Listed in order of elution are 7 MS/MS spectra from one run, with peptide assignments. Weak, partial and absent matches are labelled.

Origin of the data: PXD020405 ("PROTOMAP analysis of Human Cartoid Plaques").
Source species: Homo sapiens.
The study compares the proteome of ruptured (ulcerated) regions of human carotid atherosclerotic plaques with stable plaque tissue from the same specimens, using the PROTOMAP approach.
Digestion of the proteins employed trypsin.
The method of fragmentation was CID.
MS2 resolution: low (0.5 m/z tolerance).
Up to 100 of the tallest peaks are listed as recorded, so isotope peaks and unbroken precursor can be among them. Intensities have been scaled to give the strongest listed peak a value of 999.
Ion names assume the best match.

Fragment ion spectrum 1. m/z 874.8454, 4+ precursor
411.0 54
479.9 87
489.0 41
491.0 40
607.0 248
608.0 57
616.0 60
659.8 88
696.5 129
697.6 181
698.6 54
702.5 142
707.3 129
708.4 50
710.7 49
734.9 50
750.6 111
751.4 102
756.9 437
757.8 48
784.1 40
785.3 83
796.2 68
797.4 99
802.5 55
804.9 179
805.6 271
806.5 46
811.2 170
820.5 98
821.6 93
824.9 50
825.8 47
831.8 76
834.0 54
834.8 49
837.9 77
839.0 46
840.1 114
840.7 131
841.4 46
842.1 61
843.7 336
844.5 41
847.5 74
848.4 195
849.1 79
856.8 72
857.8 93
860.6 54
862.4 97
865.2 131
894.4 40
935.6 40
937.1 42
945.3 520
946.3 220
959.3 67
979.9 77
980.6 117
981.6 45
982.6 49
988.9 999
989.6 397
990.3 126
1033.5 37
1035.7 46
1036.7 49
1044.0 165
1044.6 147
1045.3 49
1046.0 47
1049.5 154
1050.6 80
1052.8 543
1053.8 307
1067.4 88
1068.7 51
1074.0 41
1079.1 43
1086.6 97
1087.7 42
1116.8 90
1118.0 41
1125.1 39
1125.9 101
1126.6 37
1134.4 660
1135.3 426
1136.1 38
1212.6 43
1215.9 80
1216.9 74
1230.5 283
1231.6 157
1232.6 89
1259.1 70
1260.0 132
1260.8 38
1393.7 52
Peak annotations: none made
Sequence: no reliable match

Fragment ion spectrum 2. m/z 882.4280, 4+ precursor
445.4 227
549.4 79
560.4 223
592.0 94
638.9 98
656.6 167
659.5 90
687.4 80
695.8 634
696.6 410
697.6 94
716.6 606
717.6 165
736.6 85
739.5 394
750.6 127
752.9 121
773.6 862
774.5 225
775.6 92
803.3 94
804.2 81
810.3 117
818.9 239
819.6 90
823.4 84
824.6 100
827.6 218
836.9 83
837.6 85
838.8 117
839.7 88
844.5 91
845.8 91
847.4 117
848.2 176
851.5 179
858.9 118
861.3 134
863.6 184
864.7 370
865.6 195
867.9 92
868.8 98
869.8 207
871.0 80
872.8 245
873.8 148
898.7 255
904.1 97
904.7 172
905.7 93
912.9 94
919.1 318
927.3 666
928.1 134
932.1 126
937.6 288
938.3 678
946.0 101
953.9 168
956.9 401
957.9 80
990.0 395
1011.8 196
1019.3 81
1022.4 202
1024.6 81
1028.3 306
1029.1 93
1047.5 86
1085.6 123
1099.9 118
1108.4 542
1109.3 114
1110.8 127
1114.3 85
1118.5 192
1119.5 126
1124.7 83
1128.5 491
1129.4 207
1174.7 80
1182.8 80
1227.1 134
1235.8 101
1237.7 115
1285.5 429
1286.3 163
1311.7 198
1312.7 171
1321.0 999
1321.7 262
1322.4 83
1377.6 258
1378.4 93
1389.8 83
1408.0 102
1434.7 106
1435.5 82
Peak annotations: none made
Sequence: none found

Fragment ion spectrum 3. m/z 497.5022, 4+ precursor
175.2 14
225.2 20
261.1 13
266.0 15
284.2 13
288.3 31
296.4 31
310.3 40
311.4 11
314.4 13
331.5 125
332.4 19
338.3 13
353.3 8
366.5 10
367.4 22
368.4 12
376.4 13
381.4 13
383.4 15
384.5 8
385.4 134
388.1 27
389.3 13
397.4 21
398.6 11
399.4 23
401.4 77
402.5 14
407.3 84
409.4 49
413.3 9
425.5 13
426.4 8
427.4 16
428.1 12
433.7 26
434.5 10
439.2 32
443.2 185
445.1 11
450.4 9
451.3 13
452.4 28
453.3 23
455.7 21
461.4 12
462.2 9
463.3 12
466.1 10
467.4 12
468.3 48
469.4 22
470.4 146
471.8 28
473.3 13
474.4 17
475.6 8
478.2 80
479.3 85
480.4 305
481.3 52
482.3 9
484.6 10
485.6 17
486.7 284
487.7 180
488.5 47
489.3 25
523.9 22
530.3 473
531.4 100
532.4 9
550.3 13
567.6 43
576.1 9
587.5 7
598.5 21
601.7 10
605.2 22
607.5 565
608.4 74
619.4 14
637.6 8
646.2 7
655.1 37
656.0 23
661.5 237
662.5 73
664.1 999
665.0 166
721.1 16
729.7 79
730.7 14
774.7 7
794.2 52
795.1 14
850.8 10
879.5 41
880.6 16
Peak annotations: 288.3 y2, 401.4 y3, 530.3 y4, 661.5 y5, 331.5 y5^2+, 607.5 b11^2+, 664.1 b12^2+, 443.2 b12^3+, 794.2 b14^2+, 402.5 y3 M+1, 531.4 y4 M+1, 662.5 y5 M+1
Sequence: N[+0.9840]NKDSHSLTTNIMEILR (prob. 50%); or NN[+0.9840]KDSHSLTTNIMEILR (prob. 45%)

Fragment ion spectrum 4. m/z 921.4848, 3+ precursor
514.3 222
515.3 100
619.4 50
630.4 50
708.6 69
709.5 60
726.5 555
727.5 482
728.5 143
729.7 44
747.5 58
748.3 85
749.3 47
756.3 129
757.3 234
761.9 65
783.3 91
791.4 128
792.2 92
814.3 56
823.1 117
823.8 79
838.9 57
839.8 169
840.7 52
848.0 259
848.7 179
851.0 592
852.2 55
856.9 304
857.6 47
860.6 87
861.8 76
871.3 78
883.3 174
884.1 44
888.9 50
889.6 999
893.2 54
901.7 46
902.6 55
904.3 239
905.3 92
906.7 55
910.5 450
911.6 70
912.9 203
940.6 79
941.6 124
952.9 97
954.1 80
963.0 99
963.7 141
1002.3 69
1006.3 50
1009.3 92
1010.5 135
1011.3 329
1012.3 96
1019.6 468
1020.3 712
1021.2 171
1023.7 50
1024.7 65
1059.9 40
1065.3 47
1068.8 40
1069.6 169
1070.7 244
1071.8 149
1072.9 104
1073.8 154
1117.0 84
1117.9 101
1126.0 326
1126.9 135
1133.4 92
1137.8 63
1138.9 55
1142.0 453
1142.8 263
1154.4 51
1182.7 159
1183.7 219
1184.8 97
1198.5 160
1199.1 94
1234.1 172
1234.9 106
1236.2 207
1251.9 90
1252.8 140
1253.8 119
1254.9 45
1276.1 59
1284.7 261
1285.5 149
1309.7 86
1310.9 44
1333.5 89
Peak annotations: 514.3 y4, 726.5 y6, 940.6 y8, 1069.6 y9, 1182.7 y10, 756.3 y13^2+, 619.4 b6, 860.6 b8, 1023.7 b9, 515.3 y4 M+1
Sequence: VPTAIHQLYLDSNKIETIPN[+0.9840]GYFK (prob. 95%)

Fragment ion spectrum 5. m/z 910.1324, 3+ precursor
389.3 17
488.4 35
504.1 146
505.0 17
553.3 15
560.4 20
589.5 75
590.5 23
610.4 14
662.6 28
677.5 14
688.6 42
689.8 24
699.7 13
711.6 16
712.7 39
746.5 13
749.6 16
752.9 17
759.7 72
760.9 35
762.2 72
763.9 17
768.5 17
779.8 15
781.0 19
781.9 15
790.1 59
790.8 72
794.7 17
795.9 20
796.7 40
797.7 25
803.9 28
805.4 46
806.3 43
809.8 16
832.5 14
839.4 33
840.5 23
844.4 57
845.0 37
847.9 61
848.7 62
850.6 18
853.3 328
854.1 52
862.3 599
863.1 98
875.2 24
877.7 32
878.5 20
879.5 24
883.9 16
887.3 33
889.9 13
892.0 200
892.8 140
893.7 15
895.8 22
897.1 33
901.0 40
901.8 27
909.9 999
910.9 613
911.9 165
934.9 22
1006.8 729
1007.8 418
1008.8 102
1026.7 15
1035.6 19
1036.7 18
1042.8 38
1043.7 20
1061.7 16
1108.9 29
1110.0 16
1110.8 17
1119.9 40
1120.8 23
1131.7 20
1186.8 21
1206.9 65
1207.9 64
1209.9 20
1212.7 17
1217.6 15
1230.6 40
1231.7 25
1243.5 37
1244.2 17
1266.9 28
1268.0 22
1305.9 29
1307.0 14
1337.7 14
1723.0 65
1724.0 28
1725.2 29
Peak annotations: 699.7 y6, 1006.8 y9, 504.1 y9^2+, 1119.9 y10, 1206.9 y11, 1305.9 y12, 847.9 y15^2+, 746.5 b7, 1035.6 b9, 762.2 b13^2+, 1723.0 b15, 862.3 b15^2+, 1186.8 b21^2+, 1243.5 b22^2+, 794.7 y7-H2O, 892.8 y8-NH3, 790.1 y14-H2O^2+, 853.3 b15-H2O^2+, 893.7 y8-NH3 M+1, 1007.8 y9 M+1, 1307.0 y12 M+1, 1724.0 b15 M+1
Sequence: GKC[+71.0371]EEAGEC[+57.0215]PYQVSLPPLTIQLPK (prob. 70%)

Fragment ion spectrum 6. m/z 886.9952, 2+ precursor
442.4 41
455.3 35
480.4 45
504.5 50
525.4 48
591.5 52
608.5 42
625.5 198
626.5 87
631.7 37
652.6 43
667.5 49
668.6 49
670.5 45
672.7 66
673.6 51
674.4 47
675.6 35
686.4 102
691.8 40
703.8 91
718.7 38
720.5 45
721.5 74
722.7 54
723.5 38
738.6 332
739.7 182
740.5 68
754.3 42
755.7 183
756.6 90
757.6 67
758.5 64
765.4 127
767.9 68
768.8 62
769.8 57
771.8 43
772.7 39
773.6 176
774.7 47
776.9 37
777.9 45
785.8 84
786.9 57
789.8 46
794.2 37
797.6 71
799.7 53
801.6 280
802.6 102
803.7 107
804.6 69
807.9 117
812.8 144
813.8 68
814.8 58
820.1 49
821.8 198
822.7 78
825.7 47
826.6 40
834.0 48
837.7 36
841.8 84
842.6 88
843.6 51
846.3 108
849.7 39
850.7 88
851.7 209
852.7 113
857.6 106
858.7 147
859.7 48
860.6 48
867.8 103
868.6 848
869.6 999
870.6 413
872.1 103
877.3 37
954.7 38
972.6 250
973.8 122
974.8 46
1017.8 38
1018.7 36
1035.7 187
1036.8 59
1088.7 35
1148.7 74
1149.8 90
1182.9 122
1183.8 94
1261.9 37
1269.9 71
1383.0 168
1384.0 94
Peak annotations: 504.5 y5, 591.5 y6, 801.6 y8, 1035.7 y10, 851.7 y16^2+, 625.5 b6, 738.6 b7, 972.6 b9, 1182.9 b11, 1269.9 b12, 1383.0 b13, 821.8 b16^2+, 1017.8 y10-H2O, 608.5 b6-NH3, 720.5 b7-H2O, 721.5 b7-NH3, 868.6 b8-NH3, 954.7 b9-H2O, 857.6 a8, 626.5 b6 M+1, 739.7 b7 M+1, 802.6 y8 M+1, 973.8 b9 M+1, 1036.8 y10 M+1, 1183.8 b11 M+1, 1384.0 b13 M+1
Sequence: APDKNVIFSPLSISTAL (prob. 99%)

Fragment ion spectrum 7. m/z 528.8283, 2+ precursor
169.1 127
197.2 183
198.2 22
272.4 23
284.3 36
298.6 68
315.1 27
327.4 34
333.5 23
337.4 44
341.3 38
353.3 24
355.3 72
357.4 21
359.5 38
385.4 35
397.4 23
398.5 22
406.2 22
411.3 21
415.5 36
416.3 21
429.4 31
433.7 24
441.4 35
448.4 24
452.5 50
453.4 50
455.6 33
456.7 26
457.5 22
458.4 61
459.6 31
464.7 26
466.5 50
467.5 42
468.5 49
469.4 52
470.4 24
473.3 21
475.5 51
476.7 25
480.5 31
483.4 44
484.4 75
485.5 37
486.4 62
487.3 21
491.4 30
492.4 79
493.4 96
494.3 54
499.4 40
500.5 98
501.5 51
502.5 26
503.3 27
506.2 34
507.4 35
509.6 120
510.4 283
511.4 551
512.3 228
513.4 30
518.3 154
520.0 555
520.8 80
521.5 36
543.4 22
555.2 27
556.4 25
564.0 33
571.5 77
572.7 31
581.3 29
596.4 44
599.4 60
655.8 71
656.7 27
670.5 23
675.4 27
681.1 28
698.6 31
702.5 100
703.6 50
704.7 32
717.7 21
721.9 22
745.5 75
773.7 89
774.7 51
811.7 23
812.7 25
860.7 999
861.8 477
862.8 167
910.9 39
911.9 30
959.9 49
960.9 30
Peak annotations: 359.5 y3, 458.4 y4, 702.5 y6, 773.7 y7, 860.7 y8, 197.2 b2, 284.3 b3, 355.3 b4, 486.4 b5, 599.4 b6, 811.7 b8, 341.3 y3-H2O, 441.4 y4-NH3, 169.1 a2, 520.0 precursor-H2O^2+, 487.3 b5 M+1, 703.6 y6 M+1, 774.7 y7 M+1, 861.8 y8 M+1
Sequence: PVSAMLVLVK (prob. 99%)